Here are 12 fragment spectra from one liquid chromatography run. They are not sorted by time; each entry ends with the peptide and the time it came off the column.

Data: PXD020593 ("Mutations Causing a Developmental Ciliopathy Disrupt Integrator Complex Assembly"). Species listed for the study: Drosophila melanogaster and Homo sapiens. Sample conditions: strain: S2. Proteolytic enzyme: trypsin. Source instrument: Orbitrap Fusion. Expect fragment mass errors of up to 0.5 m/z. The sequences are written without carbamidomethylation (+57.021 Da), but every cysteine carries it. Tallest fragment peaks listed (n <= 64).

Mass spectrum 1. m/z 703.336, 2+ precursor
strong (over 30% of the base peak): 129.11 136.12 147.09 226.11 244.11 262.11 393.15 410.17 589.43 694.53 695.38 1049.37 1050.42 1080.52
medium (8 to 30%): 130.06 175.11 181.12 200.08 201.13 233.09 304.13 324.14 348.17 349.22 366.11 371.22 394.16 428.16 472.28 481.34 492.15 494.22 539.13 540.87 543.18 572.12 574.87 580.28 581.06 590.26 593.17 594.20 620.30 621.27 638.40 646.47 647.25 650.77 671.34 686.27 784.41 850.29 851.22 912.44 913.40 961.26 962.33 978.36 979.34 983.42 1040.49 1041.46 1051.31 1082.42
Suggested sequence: (+42.01)-ADKAQEQSIMDK
ID confidence: 0.99
Other candidates: n/a
Interpreted peaks: 129.11 y1-H2O, 147.09 y1, 244.11 y2-H2O, 262.11 y2, 393.15 y3, 394.16 y3 iso1, 410.17 b4-H2O, 428.16 b4, 539.13 b5-NH3, 589.43 y10^2, 593.17 y5, 694.53 prec-H2O^2, 850.29 y7, 978.36 y8, 1049.37 y9, 1050.42 y9 iso1
RT (min): 14.9

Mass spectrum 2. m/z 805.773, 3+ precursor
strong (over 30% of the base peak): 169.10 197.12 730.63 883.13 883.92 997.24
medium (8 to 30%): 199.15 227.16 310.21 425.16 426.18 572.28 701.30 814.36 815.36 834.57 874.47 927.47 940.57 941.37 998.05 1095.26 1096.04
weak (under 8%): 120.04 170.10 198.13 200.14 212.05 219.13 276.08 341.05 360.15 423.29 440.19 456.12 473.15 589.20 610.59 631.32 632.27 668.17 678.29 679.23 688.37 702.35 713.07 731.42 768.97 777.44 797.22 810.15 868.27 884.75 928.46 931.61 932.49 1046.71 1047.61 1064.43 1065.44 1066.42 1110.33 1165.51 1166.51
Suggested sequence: LLPVLDPNEVCTHLLEVLNAR
ID confidence: 0.99
Other candidates: n/a
Interpreted peaks: 199.15 a2, 227.16 b2, 360.15 y3, 423.29 b4, 473.15 y4, 572.28 y5, 701.30 y6, 702.35 y6 iso1, 730.63 y19^3, 777.44 y13^2, 814.36 y7, 815.36 y7 iso1, 834.57 y14^2, 883.13 y15^2, 927.47 y8, 928.46 y8 iso1, 940.57 y16^2, 997.24 y17^2, 1064.43 y9, 1065.44 y9 iso1, 1095.26 y19^2, 1165.51 y10
RT (min): 37.7

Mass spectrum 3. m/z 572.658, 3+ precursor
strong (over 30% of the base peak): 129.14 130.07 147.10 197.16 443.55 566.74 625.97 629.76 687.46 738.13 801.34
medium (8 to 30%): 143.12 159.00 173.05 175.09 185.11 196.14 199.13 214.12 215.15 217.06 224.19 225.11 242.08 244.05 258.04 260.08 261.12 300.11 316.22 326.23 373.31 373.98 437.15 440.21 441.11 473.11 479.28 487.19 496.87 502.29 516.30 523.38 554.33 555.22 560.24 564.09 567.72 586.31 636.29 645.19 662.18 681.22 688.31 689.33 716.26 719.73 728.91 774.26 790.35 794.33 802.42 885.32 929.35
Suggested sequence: QLTDLTDKLWELLK
ID confidence: 0.99
Other candidates: n/a
Interpreted peaks: 129.14 y1-H2O, 147.10 y1, 159.00 imm(W), 214.12 a2, 242.08 b2, 260.08 y2, 373.31 y3, 440.21 b4-H2O, 441.11 b4-NH3, 502.29 y4, 566.74 prec-H2O^3, 629.76 y10^2, 687.46 y11^2, 728.91 b12^2 or y12-H2O^2, 738.13 y12^2, 794.33 y13^2, 801.34 y6, 802.42 y6 iso1, 929.35 y7
RT (min): 36.2

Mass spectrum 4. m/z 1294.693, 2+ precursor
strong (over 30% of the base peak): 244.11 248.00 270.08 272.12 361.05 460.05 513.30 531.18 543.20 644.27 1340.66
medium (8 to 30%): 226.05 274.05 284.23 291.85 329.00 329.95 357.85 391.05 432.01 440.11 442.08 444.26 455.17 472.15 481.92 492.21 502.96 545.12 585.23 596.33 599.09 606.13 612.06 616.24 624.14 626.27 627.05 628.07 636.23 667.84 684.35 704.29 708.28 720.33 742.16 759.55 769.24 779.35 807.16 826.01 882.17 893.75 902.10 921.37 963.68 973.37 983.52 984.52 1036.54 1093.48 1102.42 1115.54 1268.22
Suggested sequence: SCLVALYNLNTPQMTLLLADLPK
ID confidence: 0.99
Other candidates: n/a
Interpreted peaks: 226.05 y2-H2O, 244.11 y2, 248.00 b2, 361.05 b3, 442.08 b4-H2O, 455.17 y4-NH3, 460.05 b4, 472.15 y4, 531.18 b5, 543.20 y5, 616.24 a6, 626.27 b6-H2O, 644.27 b6, 779.35 a7, 807.16 b7, 921.37 b8, 983.52 y9, 984.52 y9 iso1
RT (min): 40.0

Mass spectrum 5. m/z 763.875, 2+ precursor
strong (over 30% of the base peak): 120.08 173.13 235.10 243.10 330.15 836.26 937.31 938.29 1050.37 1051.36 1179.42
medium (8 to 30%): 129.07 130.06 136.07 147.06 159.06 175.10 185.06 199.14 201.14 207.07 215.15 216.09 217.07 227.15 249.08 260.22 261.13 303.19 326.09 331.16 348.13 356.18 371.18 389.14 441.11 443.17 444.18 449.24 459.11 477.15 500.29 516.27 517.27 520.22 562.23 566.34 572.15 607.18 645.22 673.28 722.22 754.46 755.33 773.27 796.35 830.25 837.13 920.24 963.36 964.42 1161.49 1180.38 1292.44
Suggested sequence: FSIELTNDSMEIK
ID confidence: 0.99
Other candidates: n/a
Interpreted peaks: 129.07 y1-H2O, 147.06 y1, 207.07 a2, 217.07 b2-H2O, 235.10 b2, 243.10 y2-NH3, 260.22 y2, 330.15 b3-H2O, 348.13 b3, 389.14 y3, 459.11 b4-H2O, 477.15 b4, 520.22 y4, 562.23 a5, 572.15 b5-H2O, 607.18 y5, 673.28 b6-H2O, 722.22 y6, 836.26 y7, 837.13 y7 iso1, 920.24 b8, 937.31 y8, 938.29 y8 iso1, 1050.37 y9, 1051.36 y9 iso1, 1179.42 y10, 1180.38 y10 iso1, 1292.44 y11
RT (min): 27.8

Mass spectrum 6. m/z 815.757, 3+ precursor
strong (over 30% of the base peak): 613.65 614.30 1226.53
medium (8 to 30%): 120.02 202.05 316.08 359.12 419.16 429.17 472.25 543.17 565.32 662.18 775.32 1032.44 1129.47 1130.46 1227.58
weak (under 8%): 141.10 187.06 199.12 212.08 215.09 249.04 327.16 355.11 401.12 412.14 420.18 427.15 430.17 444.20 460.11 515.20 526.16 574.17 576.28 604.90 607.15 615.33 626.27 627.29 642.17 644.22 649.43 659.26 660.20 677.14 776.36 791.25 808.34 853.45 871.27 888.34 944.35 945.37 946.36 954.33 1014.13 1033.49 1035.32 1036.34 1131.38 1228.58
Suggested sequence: SNNIFTPNFLAPPSGIINEPFR
ID confidence: 0.99
Other candidates: n/a
Interpreted peaks: 120.02 imm(F), 202.05 b2, 316.08 b3, 412.14 b4-NH3, 419.16 y3, 420.18 y3 iso1, 429.17 b4, 565.32 y10^2, 576.28 b5, 613.65 y11^2, 644.22 y5-H2O, 649.43 y12^2, 662.18 y5, 677.14 b6, 775.32 y6, 776.36 y6 iso1, 945.37 y8, 946.36 y8 iso1, 1032.44 y9, 1033.49 y9 iso1, 1035.32 b9, 1036.34 b9 iso1, 1129.47 y10, 1226.53 y11, 1227.58 y11 iso1
RT (min): 35.8

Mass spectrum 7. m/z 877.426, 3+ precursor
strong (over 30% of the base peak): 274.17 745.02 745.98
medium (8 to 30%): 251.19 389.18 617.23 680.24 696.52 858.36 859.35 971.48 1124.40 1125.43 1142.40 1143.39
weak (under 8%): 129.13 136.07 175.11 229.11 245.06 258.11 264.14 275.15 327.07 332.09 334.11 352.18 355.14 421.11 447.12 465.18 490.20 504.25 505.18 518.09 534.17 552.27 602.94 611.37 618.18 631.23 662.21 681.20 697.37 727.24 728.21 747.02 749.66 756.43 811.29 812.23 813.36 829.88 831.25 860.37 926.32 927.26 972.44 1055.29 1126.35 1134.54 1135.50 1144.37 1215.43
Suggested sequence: LHTISGAMDESPPCYILQIDDVR
ID confidence: 0.99
Other candidates: n/a
Interpreted peaks: 136.07 imm(Y), 175.11 y1, 251.19 b2, 274.17 y2, 334.11 b3-H2O, 352.18 b3, 389.18 y3, 447.12 b4-H2O, 465.18 b4, 504.25 y4, 534.17 b5-H2O, 552.27 b5, 617.23 y5, 618.18 y5 iso1, 662.21 b7-H2O, 680.24 b7, 696.52 y11^2, 727.24 y6-H2O, 745.02 y12^2, 811.29 b8, 858.36 y7, 859.35 y7 iso1, 926.32 b9, 927.26 b9 iso1, 971.48 y8, 972.44 y8 iso1, 1124.40 b11-H2O, 1125.43 b11-H2O iso1, 1134.54 y9, 1142.40 b11
RT (min): 28.6

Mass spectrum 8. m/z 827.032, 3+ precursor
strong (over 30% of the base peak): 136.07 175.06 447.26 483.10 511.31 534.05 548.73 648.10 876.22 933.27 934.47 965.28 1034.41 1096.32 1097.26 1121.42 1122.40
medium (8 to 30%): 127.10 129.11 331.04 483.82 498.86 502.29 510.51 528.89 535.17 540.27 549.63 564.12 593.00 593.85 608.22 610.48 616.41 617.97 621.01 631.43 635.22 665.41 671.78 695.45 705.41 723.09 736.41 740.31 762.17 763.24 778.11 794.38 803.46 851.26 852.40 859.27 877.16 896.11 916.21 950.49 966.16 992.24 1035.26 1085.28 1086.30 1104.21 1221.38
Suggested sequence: AMQPHSAQNMYVSTGNNNSGNTR
ID confidence: 0.99
Other candidates: n/a
Interpreted peaks: 136.07 imm(Y), 175.06 y1, 331.04 b3, 447.26 y4, 483.10 b9^2, 534.05 y5, 548.73 b10^2, 635.22 b6-NH3, 648.10 y6, 723.09 b7 or b13^2, 762.17 y7, 803.46 y22^3, 851.26 b8, 859.27 b16^2 or y8-NH3, 876.22 y8, 877.16 y8 iso1, 916.21 b17^2 or y9-NH3, 933.27 y9, 965.28 b9, 966.16 b9 iso1, 1034.41 y10, 1035.26 y10 iso1, 1096.32 b10, 1097.26 b10 iso1, 1121.42 y11, 1122.40 y11 iso1
RT (min): 12.9

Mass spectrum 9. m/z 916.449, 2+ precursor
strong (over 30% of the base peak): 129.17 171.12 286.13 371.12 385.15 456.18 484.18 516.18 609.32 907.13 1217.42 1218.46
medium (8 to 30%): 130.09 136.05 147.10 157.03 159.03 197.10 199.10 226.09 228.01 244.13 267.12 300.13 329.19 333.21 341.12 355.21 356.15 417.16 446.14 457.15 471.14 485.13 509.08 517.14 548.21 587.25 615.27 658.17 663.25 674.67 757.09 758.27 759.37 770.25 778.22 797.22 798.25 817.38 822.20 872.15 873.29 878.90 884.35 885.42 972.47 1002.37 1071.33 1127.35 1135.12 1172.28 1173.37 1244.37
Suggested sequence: VVDGLMPNEVDDSWKK
ID confidence: 0.99
Other candidates: n/a
Interpreted peaks: 129.17 y1-H2O, 147.10 y1, 159.03 imm(W), 171.12 a2, 199.10 b2, 286.13 a3, 371.12 b4, 456.18 a5, 484.18 b5, 485.13 b5 iso1, 548.21 y4, 587.25 a6, 609.32 y10^2, 615.27 b6, 663.25 y5, 674.67 y11^2, 778.22 y6, 817.38 y14^2, 907.13 prec-H2O^2, 1217.42 y10, 1218.46 y10 iso1
RT (min): 22.0

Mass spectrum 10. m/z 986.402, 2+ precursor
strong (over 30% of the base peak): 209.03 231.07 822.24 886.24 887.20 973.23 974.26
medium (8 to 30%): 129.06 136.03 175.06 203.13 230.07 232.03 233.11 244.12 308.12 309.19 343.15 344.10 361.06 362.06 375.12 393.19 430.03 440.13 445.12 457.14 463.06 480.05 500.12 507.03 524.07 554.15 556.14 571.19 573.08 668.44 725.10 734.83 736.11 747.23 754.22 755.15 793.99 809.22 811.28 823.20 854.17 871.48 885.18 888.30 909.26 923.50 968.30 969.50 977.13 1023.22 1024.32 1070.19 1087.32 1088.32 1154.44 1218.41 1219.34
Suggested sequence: TEMTQYMNSPSMNM(+15.99)YK
ID confidence: 0.98
Other candidates: n/a
Interpreted peaks: 129.06 y1-H2O, 136.03 imm(Y), 231.07 b2, 344.10 b3-H2O, 362.06 b3, 445.12 b4-H2O, 457.14 y3, 463.06 b4, 554.15 y4-NH3, 571.19 y4, 573.08 b5-H2O, 736.11 b6-H2O, 754.22 b6, 755.15 y12^2, 871.48 y14^2, 885.18 b7, 886.24 y7, 887.20 y7 iso1, 973.23 y8, 1087.32 y9, 1218.41 y10
RT (min): 20.9

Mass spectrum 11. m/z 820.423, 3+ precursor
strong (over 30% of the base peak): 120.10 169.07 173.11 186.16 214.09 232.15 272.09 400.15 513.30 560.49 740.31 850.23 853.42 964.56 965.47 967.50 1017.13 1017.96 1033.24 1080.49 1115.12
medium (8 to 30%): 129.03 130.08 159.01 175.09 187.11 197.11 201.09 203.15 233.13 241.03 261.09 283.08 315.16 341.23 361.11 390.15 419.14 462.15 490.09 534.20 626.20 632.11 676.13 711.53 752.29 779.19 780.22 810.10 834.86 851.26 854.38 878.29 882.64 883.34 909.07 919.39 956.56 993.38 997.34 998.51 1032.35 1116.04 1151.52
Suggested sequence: VMPVVGGDRNPLNLFAFGDIDGR
ID confidence: 0.99
Other candidates: n/a
Interpreted peaks: 120.10 imm(F), 175.09 y1, 203.15 a2, 214.09 y2-H2O or b4^2, 232.15 y2, 390.15 y7^2, 513.30 b10^2, 632.11 y6, 711.53 y20^3, 779.19 y7, 850.23 y8, 851.26 y8 iso1, 853.42 y15^2, 967.50 y18^2, 997.34 y9, 998.51 y9 iso1, 1017.13 y19^2, 1115.12 y21^2
RT (min): 34.2

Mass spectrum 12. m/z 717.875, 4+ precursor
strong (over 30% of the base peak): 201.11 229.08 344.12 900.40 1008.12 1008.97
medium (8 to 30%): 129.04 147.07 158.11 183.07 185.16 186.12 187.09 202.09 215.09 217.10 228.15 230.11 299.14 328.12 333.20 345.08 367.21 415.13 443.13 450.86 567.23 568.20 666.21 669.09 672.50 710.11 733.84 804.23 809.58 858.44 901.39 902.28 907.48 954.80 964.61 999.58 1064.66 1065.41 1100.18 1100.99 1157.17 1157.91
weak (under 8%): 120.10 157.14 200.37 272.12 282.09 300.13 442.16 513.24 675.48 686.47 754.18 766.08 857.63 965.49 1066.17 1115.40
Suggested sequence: DLDVLNALSNVDIDKETLPHVYAWK
ID confidence: 0.99
Other candidates: n/a
Interpreted peaks: 129.04 y1-H2O, 147.07 y1, 201.11 a2, 229.08 b2, 333.20 y2, 344.12 b3, 415.13 a4, 443.13 b4, 450.86 y7^2, 567.23 y4, 666.21 y5, 672.50 y17^3, 686.47 y11^2, 710.11 y18^3, 733.84 y19^3, 809.58 y21^3, 900.40 y7, 901.39 y7 iso1, 907.48 y15^2, 964.61 y16^2, 1008.12 y17^2, 1064.66 y18^2, 1100.18 y19^2, 1157.17 y20^2
RT (min): 34.1